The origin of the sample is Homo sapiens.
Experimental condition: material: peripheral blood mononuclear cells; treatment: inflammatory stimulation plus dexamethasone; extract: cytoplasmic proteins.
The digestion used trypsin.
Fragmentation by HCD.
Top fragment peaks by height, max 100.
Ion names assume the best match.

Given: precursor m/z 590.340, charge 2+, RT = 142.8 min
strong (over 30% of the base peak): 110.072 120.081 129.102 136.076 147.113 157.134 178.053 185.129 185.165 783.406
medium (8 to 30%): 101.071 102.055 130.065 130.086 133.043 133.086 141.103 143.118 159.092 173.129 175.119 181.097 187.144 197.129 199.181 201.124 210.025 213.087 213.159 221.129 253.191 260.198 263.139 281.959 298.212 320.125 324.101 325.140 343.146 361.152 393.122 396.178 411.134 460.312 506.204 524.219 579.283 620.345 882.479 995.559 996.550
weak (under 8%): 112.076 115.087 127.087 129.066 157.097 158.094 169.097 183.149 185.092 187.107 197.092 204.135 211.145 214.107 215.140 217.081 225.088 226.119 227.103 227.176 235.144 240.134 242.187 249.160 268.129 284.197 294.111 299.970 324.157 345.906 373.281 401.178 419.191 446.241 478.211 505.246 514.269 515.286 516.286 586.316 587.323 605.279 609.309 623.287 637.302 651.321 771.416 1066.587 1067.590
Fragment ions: y1-H2O (129.102), y1-NH3 (130.086), imm. C(cam) (133.043), imm. Y (136.076), y1 (147.113), a2 (157.134), b2 (185.129), y2-H2O (242.187), y2 (260.198), ALV internal (284.197), b3 (298.212), C(cam)SL-H2O internal (343.146), C(cam)SL internal (361.152), y3 (373.281), YC(cam)S-H2O internal (393.122), YC(cam)S internal (411.134), y4 (460.312), YC(cam)SL internal (524.219), y5 (620.345), y6 (783.406), y7 (882.479), y8 (995.559), y9 (1066.587), y9 isotope (1067.590)
Sequences that fit: {"LALVYC(cam)SLIK": 0.90}
Modified residues: carbamidomethylation on C6; Matched intensity: 47%; Cleavages seen: 9 of 9; Source protein: Protein unc-13 homolog D (UNC13D, Q70J99); Location: 669-678; Organism: Homo sapiens; Observed mass: 1178.665 Da